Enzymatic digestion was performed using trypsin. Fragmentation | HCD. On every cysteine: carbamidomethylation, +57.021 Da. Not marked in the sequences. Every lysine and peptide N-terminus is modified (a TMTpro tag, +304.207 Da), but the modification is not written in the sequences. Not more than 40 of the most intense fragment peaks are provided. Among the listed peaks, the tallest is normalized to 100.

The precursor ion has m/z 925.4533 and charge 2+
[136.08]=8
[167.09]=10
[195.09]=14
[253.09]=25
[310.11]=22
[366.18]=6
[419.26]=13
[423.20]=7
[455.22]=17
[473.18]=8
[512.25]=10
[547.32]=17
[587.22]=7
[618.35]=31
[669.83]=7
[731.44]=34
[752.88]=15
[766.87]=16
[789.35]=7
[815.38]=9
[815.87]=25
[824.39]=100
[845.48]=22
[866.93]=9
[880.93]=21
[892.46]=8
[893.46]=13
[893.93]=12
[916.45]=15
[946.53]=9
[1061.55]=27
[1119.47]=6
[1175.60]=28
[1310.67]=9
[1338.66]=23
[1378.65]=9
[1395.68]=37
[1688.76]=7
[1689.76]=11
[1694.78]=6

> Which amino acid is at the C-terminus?
A = alanine.

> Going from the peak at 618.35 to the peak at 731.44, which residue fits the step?
Gap 113.09: leucine or isoleucine (L/I), residue mass 113.08.

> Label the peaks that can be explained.
455.22  y4
512.25  y5
789.35  y7
1119.47  y10
419.26  b1
547.32  b2
618.35  b3
731.44  b4
845.48  b5
946.53  b6
1061.55  b7
1175.60  b8
1338.66  b9
1395.68  b10
766.87  b11 2+
824.39  b12 2+
880.93  b13 2+
1378.65  b10-NH3
815.38  b12-H2O 2+
815.87  b12-NH3 2+
1310.67  a9
916.45  precursor-H2O 2+
167.09  int(GH-CO)
195.09  int(GH)
253.09  int(HD)
310.11  int(GHD)
366.18  int(HDL)
423.20  int(GHDL)
473.18  int(YGHD)
136.08  immonium Y

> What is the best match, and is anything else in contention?
NQALNTDNYGHDLA - 99%

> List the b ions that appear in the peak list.
b1, b2, b3, b4, b5, b6, b7, b8, b9, b10, b11, b12 and b13.

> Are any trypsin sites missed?
None were missed.

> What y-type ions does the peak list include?
y4, y5, y7 and y10.